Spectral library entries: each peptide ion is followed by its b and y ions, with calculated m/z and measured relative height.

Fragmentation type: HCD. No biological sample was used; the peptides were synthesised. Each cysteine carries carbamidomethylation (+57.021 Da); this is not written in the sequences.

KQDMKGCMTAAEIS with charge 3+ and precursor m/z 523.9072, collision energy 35
moz = 106.050; y = 100; ion = y1
moz = 219.134; y = 32; ion = y2
moz = 257.161; y = 10; ion = b2
moz = 372.188; y = 15; ion = b3
moz = 424.691; y = 2; ion = b7^2
moz = 490.212; y = 4; ion = b8^2
moz = 503.228; y = 18; ion = b4
moz = 540.735; y = 9; ion = b9^2
moz = 576.254; y = 36; ion = b10^2
moz = 611.773; y = 43; ion = b11^2
moz = 631.323; y = 10; ion = b5
moz = 676.294; y = 41; ion = b12^2
moz = 688.345; y = 4; ion = b6
moz = 848.375; y = 7; ion = b7
moz = 979.416; y = 6; ion = b8
moz = 1080.464; y = 4; ion = b9
moz = 1151.501; y = 4; ion = b10
moz = 1222.538; y = 4; ion = b11

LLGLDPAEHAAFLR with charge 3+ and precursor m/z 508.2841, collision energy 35
moz = 175.119; y = 43; ion = y1
moz = 227.175; y = 60; ion = b2
moz = 284.197; y = 10; ion = b3
moz = 288.203; y = 7; ion = y2
moz = 357.706; y = 11; ion = y6^2
moz = 422.227; y = 7; ion = y7^2
moz = 435.271; y = 9; ion = y3
moz = 457.746; y = 11; ion = y8^2
moz = 506.272; y = 100; ion = y9^2
moz = 509.272; y = 16; ion = b10^2
moz = 563.786; y = 26; ion = y10^2
moz = 577.346; y = 30; ion = y5
moz = 620.328; y = 10; ion = y11^2
moz = 648.838; y = 35; ion = y12^2
moz = 705.380; y = 16; ion = y13^2
moz = 714.405; y = 31; ion = y6
moz = 843.447; y = 19; ion = y7
moz = 914.484; y = 12; ion = y8
moz = 1011.537; y = 17; ion = y9

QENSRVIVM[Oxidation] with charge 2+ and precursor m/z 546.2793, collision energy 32
moz = 166.053; y = 100; ion = y1
moz = 258.108; y = 8; ion = b2
moz = 265.122; y = 57; ion = y2
moz = 308.146; y = 1; ion = b5^2
moz = 357.680; y = 4; ion = b6^2
moz = 372.151; y = 1; ion = b3
moz = 378.206; y = 3; ion = y3
moz = 414.222; y = 3; ion = b7^2
moz = 463.756; y = 2; ion = b8^2
moz = 477.274; y = 1; ion = y4
moz = 615.284; y = 4; ion = b5
moz = 633.375; y = 5; ion = y5
moz = 714.353; y = 10; ion = b6
moz = 720.407; y = 11; ion = y6
moz = 827.437; y = 23; ion = b7
moz = 834.450; y = 37; ion = y7
moz = 926.505; y = 20; ion = b8
moz = 963.493; y = 10; ion = y8

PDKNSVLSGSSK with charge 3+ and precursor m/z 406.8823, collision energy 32
moz = 147.113; y = 12; ion = y1
moz = 213.087; y = 7; ion = b2
moz = 228.116; y = 2; ion = b4^2
moz = 233.119; y = 2; ion = y5^2
moz = 234.145; y = 25; ion = y2
moz = 271.632; y = 4; ion = b5^2
moz = 321.177; y = 16; ion = y3
moz = 341.182; y = 9; ion = b3
moz = 378.198; y = 31; ion = y4
moz = 455.225; y = 11; ion = b4
moz = 465.230; y = 100; ion = y5
moz = 493.251; y = 1; ion = b10^2
moz = 503.780; y = 1; ion = y10^2
moz = 542.257; y = 9; ion = b5
moz = 561.293; y = 4; ion = y11^2
moz = 578.314; y = 70; ion = y6
moz = 641.325; y = 9; ion = b6
moz = 677.383; y = 3; ion = y7
moz = 754.409; y = 1; ion = b7
moz = 764.415; y = 3; ion = y8
moz = 878.458; y = 3; ion = y9

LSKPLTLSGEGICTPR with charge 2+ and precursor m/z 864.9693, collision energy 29
moz = 175.119; y = 12; ion = y1
moz = 272.172; y = 7; ion = y2
moz = 329.218; y = 10; ion = b3
moz = 426.271; y = 6; ion = b4
moz = 640.403; y = 7; ion = b6
moz = 700.864; y = 25; ion = y13^2
moz = 703.356; y = 9; ion = y6
moz = 764.911; y = 37; ion = y14^2
moz = 808.427; y = 9; ion = y15^2
moz = 889.420; y = 23; ion = y8
moz = 976.452; y = 47; ion = y9
moz = 1089.536; y = 32; ion = y10
moz = 1190.583; y = 36; ion = y11
moz = 1303.667; y = 13; ion = y12
moz = 1400.720; y = 100; ion = y13

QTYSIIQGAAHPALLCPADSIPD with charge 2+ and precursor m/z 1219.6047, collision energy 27
moz = 231.098; y = 100; ion = y2
moz = 344.182; y = 8; ion = y3
moz = 480.209; y = 7; ion = b4
moz = 593.293; y = 8; ion = b5
moz = 706.377; y = 7; ion = b6
moz = 714.330; y = 10; ion = y7
moz = 834.436; y = 11; ion = b7
moz = 862.943; y = 18; ion = b16^2
moz = 874.361; y = 6; ion = y8
moz = 1004.501; y = 45; ion = b19^2
moz = 1048.017; y = 58; ion = b20^2
moz = 1104.560; y = 30; ion = b21^2
moz = 1105.052; y = 32; ion = y21^2
moz = 1170.590; y = 26; ion = b11
moz = 1451.764; y = 7; ion = b14
moz = 1547.752; y = 14; ion = y15
moz = 1564.848; y = 23; ion = b15
moz = 1604.774; y = 7; ion = y16
moz = 1724.879; y = 22; ion = b16